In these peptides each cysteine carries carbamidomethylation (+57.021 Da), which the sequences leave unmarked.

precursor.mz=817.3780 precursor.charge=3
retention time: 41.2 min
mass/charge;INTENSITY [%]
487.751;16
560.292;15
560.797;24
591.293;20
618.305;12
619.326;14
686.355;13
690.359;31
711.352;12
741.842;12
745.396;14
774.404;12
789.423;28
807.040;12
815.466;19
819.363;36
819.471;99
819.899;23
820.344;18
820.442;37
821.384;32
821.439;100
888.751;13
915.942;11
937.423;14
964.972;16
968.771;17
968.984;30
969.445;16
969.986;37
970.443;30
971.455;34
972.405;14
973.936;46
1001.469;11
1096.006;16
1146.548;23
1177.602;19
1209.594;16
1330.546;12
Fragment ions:
591.293,y5
690.359,y6
789.423,y7
560.797,y10(2+)
1177.602,y11
1330.546,b12
Proposed sequence: LPPM[+15.9949]SEENETEGPYAVVM[+15.9949]APTR
How sure: low, 60%
Alternative assignments: anything else (low, 40%)

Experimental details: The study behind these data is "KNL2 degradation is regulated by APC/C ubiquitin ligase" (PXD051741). Material from Arabidopsis thaliana was analysed. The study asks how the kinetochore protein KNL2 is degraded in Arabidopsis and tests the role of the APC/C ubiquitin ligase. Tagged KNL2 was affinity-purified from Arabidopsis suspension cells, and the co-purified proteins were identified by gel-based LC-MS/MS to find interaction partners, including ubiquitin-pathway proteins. Experimental condition: extract: IgG bead affinity purification, in-gel tryptic digest. Proteins were digested with trypsin. MS used: maXis.